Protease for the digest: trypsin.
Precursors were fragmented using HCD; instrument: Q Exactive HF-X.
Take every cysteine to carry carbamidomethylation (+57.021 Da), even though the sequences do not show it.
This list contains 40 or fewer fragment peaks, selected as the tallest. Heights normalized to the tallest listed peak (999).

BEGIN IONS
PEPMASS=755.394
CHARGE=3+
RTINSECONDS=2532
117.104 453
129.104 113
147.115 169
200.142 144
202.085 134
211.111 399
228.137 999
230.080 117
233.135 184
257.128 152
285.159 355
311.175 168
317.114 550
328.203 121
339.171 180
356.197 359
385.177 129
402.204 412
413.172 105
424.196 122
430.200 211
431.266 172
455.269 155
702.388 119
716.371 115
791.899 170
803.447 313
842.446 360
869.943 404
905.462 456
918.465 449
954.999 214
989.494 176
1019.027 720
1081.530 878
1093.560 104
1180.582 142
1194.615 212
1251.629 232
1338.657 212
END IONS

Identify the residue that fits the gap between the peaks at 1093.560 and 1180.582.
The interval measures 87.022 and matches serine (S), residue mass 87.032.

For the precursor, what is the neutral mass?
2263.160 Da, found by subtracting 1.00728 from the m/z and multiplying the difference by 3.

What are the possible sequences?
VQGAVAGVMISASHNPAQDNGIK
Assignment confidence: confident
Other possibilities: none

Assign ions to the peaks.
228.137 (b2) | 1019.027 (y21^2) | 905.462 (y18^2) | 869.943 (y17^2) | 211.111 (b2-NH3) | 842.446 (y8) | 356.197 (b4) | 285.159 (b3) | 1251.629 (y12) | 954.999 (y19^2) | 1338.657 (y13) | 339.171 (b4-NH3) | 431.266 (y4) | 791.899 (y15^2) | 147.115 (y1) | 455.269 (b5) | 257.128 (int(QGA)) | 200.142 (a2) | 1180.582 (y11) | 202.085 (int(DN-CO)) | 328.203 (a4) | 230.080 (int(DN)) | 129.104 (y1-H2O) | 1093.560 (y10)

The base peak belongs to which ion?
At m/z 228.137: b2, corresponding to the first 2 residues (VQ), charge 1+.

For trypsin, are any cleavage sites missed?
None present.

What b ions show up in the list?
b2, b3, b4 and b5.